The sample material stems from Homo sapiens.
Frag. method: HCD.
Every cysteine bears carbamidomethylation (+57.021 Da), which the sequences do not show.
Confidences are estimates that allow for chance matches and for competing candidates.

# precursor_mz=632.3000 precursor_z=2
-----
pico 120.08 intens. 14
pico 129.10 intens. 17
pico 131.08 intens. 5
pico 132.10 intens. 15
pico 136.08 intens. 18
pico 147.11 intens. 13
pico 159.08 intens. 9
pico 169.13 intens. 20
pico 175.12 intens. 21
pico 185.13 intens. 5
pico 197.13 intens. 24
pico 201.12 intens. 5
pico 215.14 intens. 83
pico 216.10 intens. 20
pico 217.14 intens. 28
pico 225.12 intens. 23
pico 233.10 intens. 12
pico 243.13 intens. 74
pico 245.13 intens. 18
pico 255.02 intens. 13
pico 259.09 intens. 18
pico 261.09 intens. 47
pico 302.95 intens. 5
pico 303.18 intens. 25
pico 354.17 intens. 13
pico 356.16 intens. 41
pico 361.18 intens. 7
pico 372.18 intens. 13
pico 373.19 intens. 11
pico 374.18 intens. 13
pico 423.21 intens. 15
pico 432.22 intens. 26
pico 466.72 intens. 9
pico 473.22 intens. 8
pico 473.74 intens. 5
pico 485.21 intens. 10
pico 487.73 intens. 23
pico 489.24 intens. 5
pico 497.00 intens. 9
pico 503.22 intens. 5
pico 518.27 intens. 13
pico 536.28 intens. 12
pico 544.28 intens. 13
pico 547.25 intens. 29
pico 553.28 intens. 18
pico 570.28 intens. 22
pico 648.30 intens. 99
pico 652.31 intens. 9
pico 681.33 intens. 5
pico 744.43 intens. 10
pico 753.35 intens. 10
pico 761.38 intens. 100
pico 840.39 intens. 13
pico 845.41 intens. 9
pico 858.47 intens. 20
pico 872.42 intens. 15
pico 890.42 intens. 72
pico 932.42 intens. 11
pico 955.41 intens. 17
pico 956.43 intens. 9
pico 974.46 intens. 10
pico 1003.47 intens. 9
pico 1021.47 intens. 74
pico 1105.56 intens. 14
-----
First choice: ELMELTDEQR [very strong, 99%]
Formula: C51H86N14O21S
Calculated mass: 1262.5813 Da
Precursor error: +3.3 ppm
Share of listed intensity explained: 60%
Bond coverage: 8 of 9
From protein: Ubiquitin carboxyl-terminal hydrolase 47 (USP47, Q96K76)
Order not shown by the fragments: E1-L2
Matched peaks: {"175.12": "y1", "303.18": "y2", "432.22": "y3", "547.25": "y4", "648.30": "y5", "761.38": "y6", "890.42": "y7", "1021.47": "y8", "243.13": "b2", "374.18": "b3", "503.22": "b4", "872.42": "y7-18", "225.12": "b2-18", "356.16": "b3-18", "485.21": "b4-18", "215.14": "a2", "217.14": "internal-LM-28", "233.10": "internal-ME-28", "245.13": "internal-LM", "261.09": "internal-ME"}